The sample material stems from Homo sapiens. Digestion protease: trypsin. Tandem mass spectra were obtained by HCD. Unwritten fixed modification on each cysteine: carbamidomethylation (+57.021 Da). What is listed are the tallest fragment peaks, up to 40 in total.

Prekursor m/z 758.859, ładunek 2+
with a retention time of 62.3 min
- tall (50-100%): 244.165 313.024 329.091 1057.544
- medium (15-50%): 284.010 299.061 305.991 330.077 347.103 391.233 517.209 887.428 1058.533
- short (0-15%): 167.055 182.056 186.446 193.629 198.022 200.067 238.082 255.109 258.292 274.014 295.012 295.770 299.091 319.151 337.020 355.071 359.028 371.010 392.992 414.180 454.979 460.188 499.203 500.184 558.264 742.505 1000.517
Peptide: (+43.01)-N(+0.98)GMIGLSDFFFPK
Reliability: near certain
Lower-ranked matches: none close
Mods: carbamylation on the N-terminus and deamidation on N1
Molecular formula: C71H101N15O20S
Calculated monoisotopic mass: 1515.7068 Da
Intensity explained: 52%
Fragment matches:
ion	m/z
y2	244.17
b3-H2O	329.09
b3-NH3	330.08
b3	347.10
y3	391.23
b4	460.19
b5-H2O	499.20
b5-NH3	500.18
b5	517.21
y7	887.43
y8	1000.52
y9	1057.54